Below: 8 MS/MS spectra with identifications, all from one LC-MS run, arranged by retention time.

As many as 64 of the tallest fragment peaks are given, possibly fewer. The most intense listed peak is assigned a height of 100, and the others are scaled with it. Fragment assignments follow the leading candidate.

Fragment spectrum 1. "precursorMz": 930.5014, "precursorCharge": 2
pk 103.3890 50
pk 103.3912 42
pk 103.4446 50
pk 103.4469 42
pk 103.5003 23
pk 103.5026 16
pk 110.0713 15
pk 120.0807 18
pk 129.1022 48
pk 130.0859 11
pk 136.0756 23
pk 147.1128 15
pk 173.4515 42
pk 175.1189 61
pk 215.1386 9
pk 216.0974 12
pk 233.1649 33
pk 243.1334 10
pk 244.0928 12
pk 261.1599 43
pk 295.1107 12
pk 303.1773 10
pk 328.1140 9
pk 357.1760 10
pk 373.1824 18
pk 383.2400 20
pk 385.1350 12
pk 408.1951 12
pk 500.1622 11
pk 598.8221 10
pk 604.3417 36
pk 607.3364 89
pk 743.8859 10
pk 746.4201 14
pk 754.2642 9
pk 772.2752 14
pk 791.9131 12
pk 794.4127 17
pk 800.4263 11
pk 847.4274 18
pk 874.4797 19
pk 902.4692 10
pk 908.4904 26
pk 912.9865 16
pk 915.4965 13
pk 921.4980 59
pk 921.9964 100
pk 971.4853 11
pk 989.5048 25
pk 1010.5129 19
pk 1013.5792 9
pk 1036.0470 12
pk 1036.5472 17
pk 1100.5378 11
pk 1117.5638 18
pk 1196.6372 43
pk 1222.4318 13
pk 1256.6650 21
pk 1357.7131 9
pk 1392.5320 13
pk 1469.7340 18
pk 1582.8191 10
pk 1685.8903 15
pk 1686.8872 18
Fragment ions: 120.0807 immonium F, 175.1189 y1+, 215.1386 internal TL, 216.0974 internal SQ, 233.1649 a2+, 244.0928 internal NE, 261.1599 b2+, 303.1773 y2+, 373.1824 y3-NH3+, 598.8221 y10-NH3++, 604.3417 y5+, 607.3364 y10++, 743.8859 y13++, 791.9131 y14-NH3++, 800.4263 y14++, 847.4274 y7+, 921.4980 precursor-H2O++, 921.9964 precursor-NH3++, 1013.5792 b9+, 1196.6372 y10-NH3+, 1256.6650 b11+, 1357.7131 b12+, 1469.7340 y13-NH3+, 1582.8191 y14-NH3+, 1685.8903 b15+, 1686.8872 b15+ iso1
Matches:
#1 FLLGSEPLRNETLSQR	almost certain, 99%
Bonds covered: 8 of 15
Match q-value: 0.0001
Protein match: Zinc protease-like protein (SMUL_1087, A0AA86DXR4)
Observed mass: 1858.988 Da

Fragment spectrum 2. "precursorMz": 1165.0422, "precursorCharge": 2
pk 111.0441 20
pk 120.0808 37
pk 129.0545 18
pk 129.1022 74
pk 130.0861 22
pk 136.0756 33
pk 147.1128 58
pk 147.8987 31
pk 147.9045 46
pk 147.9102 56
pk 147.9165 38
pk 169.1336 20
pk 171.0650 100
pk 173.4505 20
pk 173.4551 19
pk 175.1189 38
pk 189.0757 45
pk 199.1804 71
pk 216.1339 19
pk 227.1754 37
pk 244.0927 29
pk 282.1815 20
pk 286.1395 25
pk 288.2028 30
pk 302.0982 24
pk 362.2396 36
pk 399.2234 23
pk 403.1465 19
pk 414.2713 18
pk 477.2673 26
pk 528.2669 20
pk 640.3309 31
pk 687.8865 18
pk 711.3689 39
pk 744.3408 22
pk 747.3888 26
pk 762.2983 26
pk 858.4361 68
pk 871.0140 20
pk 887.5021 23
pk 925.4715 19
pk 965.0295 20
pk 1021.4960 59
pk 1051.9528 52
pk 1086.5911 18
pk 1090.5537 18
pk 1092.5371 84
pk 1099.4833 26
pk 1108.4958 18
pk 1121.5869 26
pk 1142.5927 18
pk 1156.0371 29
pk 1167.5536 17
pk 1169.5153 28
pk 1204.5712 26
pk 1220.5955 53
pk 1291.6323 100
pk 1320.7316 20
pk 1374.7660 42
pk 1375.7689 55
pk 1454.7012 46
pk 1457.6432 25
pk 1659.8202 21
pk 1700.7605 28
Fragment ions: 120.0808 immonium F, 129.1022 y1-H2O+, 130.0861 y1-NH3+, 136.0756 immonium Y, 147.1128 y1+, 199.1804 a2+, 216.1339 internal SK, 227.1754 b2+, 286.1395 internal IGD, 302.0982 internal GDE, 362.2396 y3+, 399.2234 b4+, 403.1465 internal GDET, 477.2673 y4+, 528.2669 b5+, 640.3309 y5+, 711.3689 y6+, 744.3408 b7+, 858.4361 y7+, 1021.4960 y8+, 1051.9528 y18++, 1092.5371 y9+, 1099.4833 y19-H2O++, 1108.4958 y19++, 1156.0371 precursor-H2O++, 1220.5955 y10+, 1291.6323 y11+, 1454.7012 y12+, 1700.7605 y14+
Matches:
#1 IIGDETDMYAQAYFAYDSKK	almost certain, 99%
Bonds covered: 17 of 19
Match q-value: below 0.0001
Observed mass: 2328.070 Da

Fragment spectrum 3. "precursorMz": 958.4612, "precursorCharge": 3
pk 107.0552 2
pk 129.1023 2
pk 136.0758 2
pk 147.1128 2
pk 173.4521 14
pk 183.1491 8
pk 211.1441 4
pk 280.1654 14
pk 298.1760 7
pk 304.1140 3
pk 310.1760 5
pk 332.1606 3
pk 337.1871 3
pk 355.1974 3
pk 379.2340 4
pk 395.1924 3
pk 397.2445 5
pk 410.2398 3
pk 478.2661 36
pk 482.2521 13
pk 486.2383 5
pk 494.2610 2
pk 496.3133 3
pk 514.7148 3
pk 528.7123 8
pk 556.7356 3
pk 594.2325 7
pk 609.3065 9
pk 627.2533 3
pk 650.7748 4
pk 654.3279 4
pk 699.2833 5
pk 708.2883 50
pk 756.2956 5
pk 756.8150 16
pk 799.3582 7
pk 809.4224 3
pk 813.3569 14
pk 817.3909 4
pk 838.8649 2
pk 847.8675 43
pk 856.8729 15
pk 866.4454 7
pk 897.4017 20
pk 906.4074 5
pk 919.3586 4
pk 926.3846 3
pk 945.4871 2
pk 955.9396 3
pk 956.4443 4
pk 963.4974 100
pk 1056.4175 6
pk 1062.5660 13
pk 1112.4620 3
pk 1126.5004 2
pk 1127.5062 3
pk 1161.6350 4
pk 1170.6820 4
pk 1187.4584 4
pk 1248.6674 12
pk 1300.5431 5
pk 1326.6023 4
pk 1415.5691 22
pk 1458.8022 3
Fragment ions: 129.1023 y1-H2O+, 136.0758 immonium Y, 147.1128 y1+, 183.1491 internal PI-CO, 211.1441 internal PI, 280.1654 internal PIS-H2O, 298.1760 internal PIS, 304.1140 b3+, 310.1760 y2+, 332.1606 internal PAY, 355.1974 internal PGSI, 397.2445 internal PISV, 478.2661 y4+, 482.2521 y9++, 486.2383 internal PGSIM, 496.3133 internal PISVV, 528.7123 b8++, 594.2325 b9++, 609.3065 y5+, 627.2533 b5+, 650.7748 b10++, 699.2833 b11-H2O++, 708.2883 b11++, 756.2956 b6+, 756.8150 b12++, 809.4224 y7+, 813.3569 b13++, 847.8675 b14-H2O++, 856.8729 b14++, 866.4454 y8+, 897.4017 b15-H2O++, 906.4074 b15++, 919.3586 b7+, 945.4871 y9-H2O+, 955.9396 b16++, 956.4443 b16++ iso1, 963.4974 y9+, 1056.4175 b8+, 1062.5660 y10+, 1161.6350 y11+, 1187.4584 b9+, 1248.6674 y12+, 1300.5431 b10+, 1415.5691 b11+, 1458.8022 y14+
Matches:
#1 TSDWHEYHMLDPISVVPGSIMPAYK	almost certain, 99%
Bonds covered: 19 of 24
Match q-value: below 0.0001
Protein match: Cbb3-type cytochrome c oxidase subunit CcoO (ccoO, A0AA86AN52)
Observed mass: 2872.362 Da

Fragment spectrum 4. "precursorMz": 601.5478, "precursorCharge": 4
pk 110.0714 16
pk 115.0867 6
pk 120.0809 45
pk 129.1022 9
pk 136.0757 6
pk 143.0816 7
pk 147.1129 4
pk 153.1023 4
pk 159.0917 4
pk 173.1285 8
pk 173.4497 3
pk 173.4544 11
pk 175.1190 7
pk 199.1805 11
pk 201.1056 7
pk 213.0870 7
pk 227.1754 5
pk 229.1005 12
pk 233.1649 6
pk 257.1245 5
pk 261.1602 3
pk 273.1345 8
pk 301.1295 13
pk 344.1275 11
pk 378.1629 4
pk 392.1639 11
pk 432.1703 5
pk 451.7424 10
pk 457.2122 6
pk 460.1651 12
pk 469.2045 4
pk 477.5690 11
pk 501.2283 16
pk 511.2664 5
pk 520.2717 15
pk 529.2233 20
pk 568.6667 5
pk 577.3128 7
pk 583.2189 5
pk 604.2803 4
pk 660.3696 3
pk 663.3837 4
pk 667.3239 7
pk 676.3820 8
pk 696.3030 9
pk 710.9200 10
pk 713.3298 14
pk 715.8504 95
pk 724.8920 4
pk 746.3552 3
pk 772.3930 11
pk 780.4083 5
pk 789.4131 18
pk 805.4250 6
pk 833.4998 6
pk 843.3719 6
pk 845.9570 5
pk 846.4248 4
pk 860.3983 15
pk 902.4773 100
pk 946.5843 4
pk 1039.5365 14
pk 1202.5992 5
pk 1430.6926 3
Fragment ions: 110.0714 immonium H, 115.0867 a2+, 120.0809 immonium F, 136.0757 immonium Y, 143.0816 b2+, 175.1190 y1+, 201.1056 internal PM-CO, 213.0870 internal PD, 229.1005 internal PM, 233.1649 internal LF-CO, 257.1245 b3+, 261.1602 internal LF, 273.1345 internal YH-CO, 301.1295 internal YH, 344.1275 internal PDM, 392.1639 internal PMY, 432.1703 internal MYH, 451.7424 y8++, 457.2122 internal PDML, 469.2045 b5+, 477.5690 y12+++, 511.2664 y9-H2O++, 520.2717 y9++, 529.2233 internal PMYH, 577.3128 y5+, 583.2189 b6-NH3+, 604.2803 internal PDMLF, 667.3239 y11++, 676.3820 y6+, 696.3030 b7-NH3+, 713.3298 b7+, 715.8504 y12++, 772.3930 y13++, 805.4250 y7+, 843.3719 b8-NH3+, 860.3983 b8+, 902.4773 y8+, 1039.5365 y9+, 1202.5992 y10+, 1430.6926 y12+
Matches:
#1 AANPDMLFLPMYHPEVSMIAR	almost certain, 99%
Bonds covered: 14 of 20
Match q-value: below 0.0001
Protein match: Amino acid ABC transporter, amino acid-binding protein LivJ/LivK-like (SMUL_0639, A0AA86AKH8)
Observed mass: 2402.162 Da

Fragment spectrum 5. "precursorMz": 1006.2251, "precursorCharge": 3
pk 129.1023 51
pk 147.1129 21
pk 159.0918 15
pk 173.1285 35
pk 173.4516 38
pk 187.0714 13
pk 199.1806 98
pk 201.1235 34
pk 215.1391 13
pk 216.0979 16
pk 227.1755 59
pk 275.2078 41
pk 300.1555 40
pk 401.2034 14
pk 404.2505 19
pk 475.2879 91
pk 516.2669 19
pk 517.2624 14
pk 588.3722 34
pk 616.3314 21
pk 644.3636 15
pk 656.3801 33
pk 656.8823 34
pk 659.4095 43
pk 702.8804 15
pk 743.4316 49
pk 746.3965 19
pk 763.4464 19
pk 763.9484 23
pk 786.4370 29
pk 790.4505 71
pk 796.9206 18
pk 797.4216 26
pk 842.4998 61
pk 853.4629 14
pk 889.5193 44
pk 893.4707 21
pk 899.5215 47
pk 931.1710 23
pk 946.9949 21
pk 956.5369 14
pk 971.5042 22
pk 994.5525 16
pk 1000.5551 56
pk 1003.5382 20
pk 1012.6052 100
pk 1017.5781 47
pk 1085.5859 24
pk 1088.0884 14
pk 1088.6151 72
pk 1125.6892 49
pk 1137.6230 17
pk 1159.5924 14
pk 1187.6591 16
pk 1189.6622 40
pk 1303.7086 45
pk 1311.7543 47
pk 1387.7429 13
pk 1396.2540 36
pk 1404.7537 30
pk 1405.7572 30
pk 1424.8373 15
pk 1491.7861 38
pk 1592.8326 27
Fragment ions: 129.1023 y1-H2O+, 147.1129 y1+, 173.1285 internal IS-CO, 187.0714 internal GE, 199.1806 a2+, 201.1235 internal IS, 215.1391 internal LT, 216.0979 internal TN, 227.1755 b2+, 275.2078 y2+, 300.1555 internal IGE, 401.2034 internal GELT, 404.2505 y3+, 475.2879 y4+, 516.2669 b5+, 588.3722 y5+, 644.3636 b6+, 656.3801 b13++, 656.8823 b13++ iso1, 659.4095 y6+, 702.8804 y13++, 743.4316 b7+, 746.3965 y14++, 763.4464 b15++, 763.9484 b15++ iso1, 790.4505 y7+, 796.9206 y15++, 797.4216 y15++ iso1, 842.4998 b8+, 853.4629 y16++, 889.5193 y8+, 899.5215 b9+, 1000.5551 b20++, 1012.6052 b10+, 1017.5781 y9+, 1088.0884 y21++, 1088.6151 y10+, 1125.6892 b11+, 1137.6230 y22++, 1189.6622 y11+, 1303.7086 y12+, 1311.7543 b13+, 1404.7537 y13+, 1405.7572 y13+ iso1, 1424.8373 b14+, 1491.7861 y14+, 1592.8326 y15+
Matches:
#1 LISSDKVVGIIGELTSTNTAQVMAIAEKK	almost certain, 99%
Bonds covered: 24 of 28
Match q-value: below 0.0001
Protein match: Amino acid ABC transporter, amino acid-binding protein LivJ/LivK-like (SMUL_0639, A0AA86AKH8)
Observed mass: 3015.653 Da

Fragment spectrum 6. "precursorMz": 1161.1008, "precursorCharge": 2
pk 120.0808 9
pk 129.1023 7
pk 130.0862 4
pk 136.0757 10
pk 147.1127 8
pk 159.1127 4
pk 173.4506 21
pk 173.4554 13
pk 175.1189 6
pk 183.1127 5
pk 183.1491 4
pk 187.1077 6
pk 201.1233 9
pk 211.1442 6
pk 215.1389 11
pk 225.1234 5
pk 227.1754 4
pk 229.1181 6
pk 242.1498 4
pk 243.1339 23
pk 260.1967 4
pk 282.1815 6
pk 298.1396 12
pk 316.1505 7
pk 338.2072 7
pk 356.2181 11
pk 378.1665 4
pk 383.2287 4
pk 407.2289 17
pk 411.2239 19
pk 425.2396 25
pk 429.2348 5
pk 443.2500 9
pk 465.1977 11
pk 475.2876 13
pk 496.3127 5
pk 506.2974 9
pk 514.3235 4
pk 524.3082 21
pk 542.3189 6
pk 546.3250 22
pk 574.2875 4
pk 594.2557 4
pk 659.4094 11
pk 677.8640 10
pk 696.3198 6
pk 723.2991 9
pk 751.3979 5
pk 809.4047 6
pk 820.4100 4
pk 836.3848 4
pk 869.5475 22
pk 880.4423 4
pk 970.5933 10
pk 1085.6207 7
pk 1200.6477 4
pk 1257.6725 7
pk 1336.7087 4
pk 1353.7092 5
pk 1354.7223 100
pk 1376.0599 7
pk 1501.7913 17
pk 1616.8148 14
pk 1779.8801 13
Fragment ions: 120.0808 immonium F, 129.1023 y1-H2O+, 130.0862 y1-NH3+, 136.0757 immonium Y, 147.1127 y1+, 159.1127 internal SV-CO, 183.1127 internal LS-H2O, 183.1491 internal PI-CO, 187.1077 internal SV, 201.1233 internal LS, 211.1442 internal PI, 215.1389 a2+, 225.1234 b2-H2O+, 227.1754 internal LL, 242.1498 internal IAG, 243.1339 b2+, 260.1967 y2+, 338.2072 b3-H2O+, 356.2181 b3+, 378.1665 internal VYD, 425.2396 b4-H2O+, 443.2500 b4+, 465.1977 internal SVYD, 475.2876 y5+, 514.3235 a5+, 524.3082 b5-H2O+, 542.3189 b5+, 546.3250 y6+, 659.4094 y7+, 677.8640 y14++, 751.3979 y15++, 820.4100 b7+, 869.5475 y9+, 970.5933 y10+, 1085.6207 y11+, 1200.6477 y12+, 1257.6725 y13+, 1336.7087 y14-H2O+, 1354.7223 y14+, 1501.7913 y15+, 1616.8148 y16+, 1779.8801 y17+
Matches:
#1 ELLSVYDFPGDDTPIIAGSALK	almost certain, 99%
Bonds covered: 17 of 21
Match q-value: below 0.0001
Protein match: Elongation factor Tu (tuf, A0AA86DX87)
Observed mass: 2320.187 Da

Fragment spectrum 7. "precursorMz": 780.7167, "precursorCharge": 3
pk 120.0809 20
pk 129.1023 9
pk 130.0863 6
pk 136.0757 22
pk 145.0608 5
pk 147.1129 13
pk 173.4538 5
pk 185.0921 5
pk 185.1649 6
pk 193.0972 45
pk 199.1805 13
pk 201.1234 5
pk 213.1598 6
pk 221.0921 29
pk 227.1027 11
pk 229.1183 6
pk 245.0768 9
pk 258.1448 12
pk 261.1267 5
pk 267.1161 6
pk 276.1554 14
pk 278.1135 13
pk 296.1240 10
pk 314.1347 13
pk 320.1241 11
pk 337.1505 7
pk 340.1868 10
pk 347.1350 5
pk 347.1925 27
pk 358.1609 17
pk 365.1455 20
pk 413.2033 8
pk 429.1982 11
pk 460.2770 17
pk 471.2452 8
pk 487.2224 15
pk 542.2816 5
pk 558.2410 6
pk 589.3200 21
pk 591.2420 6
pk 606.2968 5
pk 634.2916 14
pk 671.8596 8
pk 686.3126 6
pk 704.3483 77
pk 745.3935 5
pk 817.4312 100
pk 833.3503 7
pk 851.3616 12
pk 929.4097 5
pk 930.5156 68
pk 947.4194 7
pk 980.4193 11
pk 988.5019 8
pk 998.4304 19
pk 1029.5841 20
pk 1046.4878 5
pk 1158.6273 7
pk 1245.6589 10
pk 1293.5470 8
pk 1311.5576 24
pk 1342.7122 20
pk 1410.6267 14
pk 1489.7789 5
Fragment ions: 120.0809 immonium F, 129.1023 y1-H2O+, 130.0863 y1-NH3+, 136.0757 immonium Y, 145.0608 internal GS, 147.1129 y1+, 185.0921 internal SP, 185.1649 internal VL-CO, 193.0972 a2+, 201.1234 internal EV-CO, 213.1598 internal VL, 221.0921 b2+, 227.1027 internal PE, 229.1183 internal EV, 245.0768 internal DE, 258.1448 y2-H2O+, 261.1267 internal IM[Oxidation], 276.1554 y2+, 278.1135 b3+, 296.1240 internal SPE-H2O, 314.1347 internal SPE, 337.1505 a4+, 340.1868 internal PEI, 347.1350 b4-H2O+, 347.1925 y3+, 358.1609 internal IDE, 365.1455 b4+, 413.2033 internal PSEV, 429.1982 internal DELA, 460.2770 y4+, 471.2452 internal LIDE, 487.2224 internal PEIM[Oxidation], 589.3200 y5+, 591.2420 b6+, 634.2916 internal PEIM[Oxidation]F, 671.8596 y12++, 686.3126 b7-H2O+, 704.3483 y6+, 745.3935 y13++, 817.4312 y7+, 833.3503 b8-H2O+, 851.3616 b8+, 930.5156 y8+, 980.4193 b9-H2O+, 988.5019 y17++, 998.4304 b9+, 1029.5841 y9+, 1158.6273 y10+, 1245.6589 y11+, 1293.5470 b12-H2O+, 1311.5576 b12+, 1342.7122 y12+, 1410.6267 b13+, 1489.7789 y13+
Matches:
#1 GYGSPEIM[Oxidation]FPSEVLIDELAEK	almost certain, 99%
Bonds covered: 17 of 20
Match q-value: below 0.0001
Protein match: Aldehyde oxidoreductase (SMUL_2101, A0AA86AMD8)
Observed mass: 2339.128 Da

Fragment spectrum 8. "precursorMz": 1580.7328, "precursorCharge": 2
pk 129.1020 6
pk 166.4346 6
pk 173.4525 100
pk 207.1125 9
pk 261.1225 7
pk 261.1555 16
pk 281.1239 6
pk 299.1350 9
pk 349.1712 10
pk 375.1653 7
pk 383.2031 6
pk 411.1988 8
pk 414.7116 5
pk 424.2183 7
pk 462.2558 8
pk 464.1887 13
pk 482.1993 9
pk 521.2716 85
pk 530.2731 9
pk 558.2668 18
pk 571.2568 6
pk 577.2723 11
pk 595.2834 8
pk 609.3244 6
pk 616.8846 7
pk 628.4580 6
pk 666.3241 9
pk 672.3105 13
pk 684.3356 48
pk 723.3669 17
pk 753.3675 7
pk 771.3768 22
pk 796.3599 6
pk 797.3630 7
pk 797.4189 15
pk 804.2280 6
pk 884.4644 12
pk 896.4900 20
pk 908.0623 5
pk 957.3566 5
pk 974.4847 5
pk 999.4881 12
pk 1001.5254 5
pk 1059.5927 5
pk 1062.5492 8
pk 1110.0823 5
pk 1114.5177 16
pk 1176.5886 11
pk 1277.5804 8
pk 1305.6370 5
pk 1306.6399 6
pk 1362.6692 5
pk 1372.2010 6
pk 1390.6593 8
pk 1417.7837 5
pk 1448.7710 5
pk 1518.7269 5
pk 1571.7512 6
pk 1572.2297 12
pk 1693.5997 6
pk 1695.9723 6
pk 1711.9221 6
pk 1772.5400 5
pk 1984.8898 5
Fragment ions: 129.1020 y1-H2O+, 349.1712 y3+, 383.2031 a4+, 411.1988 b4+, 462.2558 y4+, 530.2731 a5+, 558.2668 b5+, 609.3244 y5+, 672.3105 b6+, 723.3669 y6+, 753.3675 b7-H2O+, 771.3768 b7+, 884.4644 b8+, 999.4881 b9+, 1062.5492 y9+, 1114.5177 b10+, 1176.5886 y11+, 1277.5804 b11+, 1305.6370 y12+, 1306.6399 y12+ iso1, 1362.6692 a12+, 1390.6593 b12+, 1518.7269 b13+, 1572.2297 precursor-NH3++, 1984.8898 b17+
Matches:
#1 VSSHFNVLDDYLQSSYEGGPLENFLSDK	highly likely, 90%
Bonds covered: 17 of 27
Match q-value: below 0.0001
Protein match: Protein TolB (SMUL_0692, A0AA86AJS5)
Observed mass: 3159.451 Da

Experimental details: Species in the dataset: Sulfurospirillum multivorans and Sulfurospirillum cavolei NBRC 109482. Experimental condition: material: cells; extract: crude extract, short SDS gel cleanup. The proteins underwent trypsin digestion. Run on Orbitrap Fusion, fragmented with HCD.